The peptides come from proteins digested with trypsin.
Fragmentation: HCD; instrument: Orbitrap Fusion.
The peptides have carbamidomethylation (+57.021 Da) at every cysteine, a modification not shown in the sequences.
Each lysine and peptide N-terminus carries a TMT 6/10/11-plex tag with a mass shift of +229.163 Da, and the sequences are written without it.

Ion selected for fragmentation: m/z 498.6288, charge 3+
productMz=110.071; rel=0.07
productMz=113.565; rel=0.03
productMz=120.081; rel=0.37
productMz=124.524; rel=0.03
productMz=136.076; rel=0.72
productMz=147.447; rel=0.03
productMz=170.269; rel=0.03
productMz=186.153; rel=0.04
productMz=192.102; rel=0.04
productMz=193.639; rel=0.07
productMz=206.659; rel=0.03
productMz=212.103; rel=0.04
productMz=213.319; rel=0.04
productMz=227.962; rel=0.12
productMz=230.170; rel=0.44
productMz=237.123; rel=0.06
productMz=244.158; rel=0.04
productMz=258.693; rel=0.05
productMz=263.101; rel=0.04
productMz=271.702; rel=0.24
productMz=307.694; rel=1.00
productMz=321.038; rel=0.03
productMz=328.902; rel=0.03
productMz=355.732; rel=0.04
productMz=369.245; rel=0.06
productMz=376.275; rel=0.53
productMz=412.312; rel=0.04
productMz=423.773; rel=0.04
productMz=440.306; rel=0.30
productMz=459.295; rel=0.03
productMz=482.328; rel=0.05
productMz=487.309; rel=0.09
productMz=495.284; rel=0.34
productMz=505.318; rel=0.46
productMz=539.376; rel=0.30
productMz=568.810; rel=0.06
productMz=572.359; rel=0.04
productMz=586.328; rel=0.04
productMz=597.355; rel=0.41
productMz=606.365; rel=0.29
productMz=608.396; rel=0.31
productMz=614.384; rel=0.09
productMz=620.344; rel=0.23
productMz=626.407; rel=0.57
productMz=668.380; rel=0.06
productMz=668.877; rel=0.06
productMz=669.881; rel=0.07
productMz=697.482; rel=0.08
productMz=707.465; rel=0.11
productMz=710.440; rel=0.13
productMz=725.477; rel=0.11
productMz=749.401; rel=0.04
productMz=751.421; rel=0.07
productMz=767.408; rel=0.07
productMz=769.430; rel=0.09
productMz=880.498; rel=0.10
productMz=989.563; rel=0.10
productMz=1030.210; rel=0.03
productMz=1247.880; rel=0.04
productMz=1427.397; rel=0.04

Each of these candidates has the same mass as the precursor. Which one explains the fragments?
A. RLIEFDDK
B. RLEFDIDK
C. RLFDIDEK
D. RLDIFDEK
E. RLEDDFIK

D (RLDIFDEK). Matched ions (b and y): 2 for A, 2 for B, 6 for C, 10 for D and 2 for E.

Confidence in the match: high
Fragment matches: {"120.081": "imm. F", "193.639": "b1++", "230.170": "whole tag", "244.158": "y2-H2O++", "263.101": "int(FD)", "307.694": "b3++", "376.275": "y1+", "482.328": "b2-NH3+", "487.309": "y2-H2O+", "495.284": "b6++", "505.318": "y2+", "597.355": "b3-NH3+", "614.384": "b3+", "620.344": "y3+", "710.440": "b4-NH3+", "749.401": "y4-H2O+", "767.408": "y4+", "880.498": "y5+", "989.563": "b6+"}